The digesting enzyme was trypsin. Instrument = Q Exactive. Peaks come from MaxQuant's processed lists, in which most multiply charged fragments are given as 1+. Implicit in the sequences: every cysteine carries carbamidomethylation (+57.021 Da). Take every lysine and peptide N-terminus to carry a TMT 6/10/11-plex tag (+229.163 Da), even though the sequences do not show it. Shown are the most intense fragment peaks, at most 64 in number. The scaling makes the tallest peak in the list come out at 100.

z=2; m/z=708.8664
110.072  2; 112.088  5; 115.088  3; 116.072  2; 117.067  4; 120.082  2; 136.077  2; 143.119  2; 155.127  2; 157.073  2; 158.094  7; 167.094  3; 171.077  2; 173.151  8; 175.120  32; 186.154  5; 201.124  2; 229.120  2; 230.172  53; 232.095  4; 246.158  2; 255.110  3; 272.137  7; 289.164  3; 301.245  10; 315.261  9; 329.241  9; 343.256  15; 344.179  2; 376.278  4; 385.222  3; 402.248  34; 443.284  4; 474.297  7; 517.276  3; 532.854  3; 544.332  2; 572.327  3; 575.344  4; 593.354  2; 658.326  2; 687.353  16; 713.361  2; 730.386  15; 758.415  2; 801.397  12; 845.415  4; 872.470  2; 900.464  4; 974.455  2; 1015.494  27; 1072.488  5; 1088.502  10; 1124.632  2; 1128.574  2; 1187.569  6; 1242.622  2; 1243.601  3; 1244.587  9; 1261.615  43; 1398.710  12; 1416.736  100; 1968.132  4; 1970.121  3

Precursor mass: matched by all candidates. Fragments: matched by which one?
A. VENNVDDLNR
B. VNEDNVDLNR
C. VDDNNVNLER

The answer is B. b and y ion matches: 12 for A, 17 for B and 4 for C.

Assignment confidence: 0.99
Assignments:
y1	175.120
y2	289.164
y3	402.248
y4	517.276
y6	730.386
y7	845.415
y8	974.455
y9	1088.502
b1	329.241
b2	443.284
b3	572.327
b4	687.353
b5	801.397
b6	900.464
b7	1015.494
b8	1128.574
b9	1242.622
y1-NH3	158.094
y2-NH3	272.137
y3-NH3	385.222
y6-NH3	713.361
a1	301.245
a3	544.332
a6	872.470
prec	1416.736
imm(R-NH3)	112.088
intact tag	230.172